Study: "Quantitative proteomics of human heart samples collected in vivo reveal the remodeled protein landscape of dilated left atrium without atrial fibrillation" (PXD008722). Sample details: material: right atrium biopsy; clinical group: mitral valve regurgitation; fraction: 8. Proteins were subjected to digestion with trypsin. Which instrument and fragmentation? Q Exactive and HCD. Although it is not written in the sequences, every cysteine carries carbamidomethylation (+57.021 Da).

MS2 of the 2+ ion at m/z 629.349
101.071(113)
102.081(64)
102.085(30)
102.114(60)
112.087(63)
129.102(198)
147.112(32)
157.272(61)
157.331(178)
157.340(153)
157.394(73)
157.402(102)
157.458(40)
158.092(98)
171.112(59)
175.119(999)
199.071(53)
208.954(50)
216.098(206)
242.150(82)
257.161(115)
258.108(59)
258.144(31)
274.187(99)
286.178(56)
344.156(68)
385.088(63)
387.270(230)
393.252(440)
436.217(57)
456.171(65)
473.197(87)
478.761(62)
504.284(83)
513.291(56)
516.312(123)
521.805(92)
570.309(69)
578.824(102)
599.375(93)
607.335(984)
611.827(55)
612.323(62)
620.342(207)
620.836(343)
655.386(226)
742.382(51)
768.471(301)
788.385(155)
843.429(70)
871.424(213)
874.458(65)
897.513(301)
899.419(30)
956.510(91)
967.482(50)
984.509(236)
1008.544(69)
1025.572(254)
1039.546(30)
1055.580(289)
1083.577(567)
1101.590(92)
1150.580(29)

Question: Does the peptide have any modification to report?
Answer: The answer is no.

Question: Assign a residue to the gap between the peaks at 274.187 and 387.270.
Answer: Subtraction gives 113.083, which matches the residue mass of leucine or isoleucine (L/I) (113.084).

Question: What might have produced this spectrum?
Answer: TNQEIREIVR, 0.99

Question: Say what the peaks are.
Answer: immonium Q (101.071); immonium R-NH3 (112.087); y1-NH3+ (158.092); y1+ (175.119); b2-NH3+ (199.071); b2+ (216.098); y2-NH3+ (257.161); int(QE) (258.108); y2+ (274.187); b3+ (344.156); y3+ (387.270); y6++ (393.252); b7++ (436.217); b4-NH3+ (456.171); b4+ (473.197); y8-NH3++ (513.291); y4+ (516.312); y8++ (521.805); y9-NH3++ (570.309); y9++ (578.824); prec-H2O++ (620.342); prec-NH3++ (620.836); y5-NH3+ (655.386); b6+ (742.382); y6-NH3+ (768.471); a7+ (843.429); b7+ (871.424); y7-NH3+ (897.513); a8+ (956.510); b8-NH3+ (967.482); b8+ (984.509); y8-NH3+ (1025.572); a9+ (1055.580); b9+ (1083.577)

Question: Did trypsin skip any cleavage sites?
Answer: 1 (after R6).

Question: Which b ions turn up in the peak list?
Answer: b2, b3, b4, b6, b7, b8 and b9.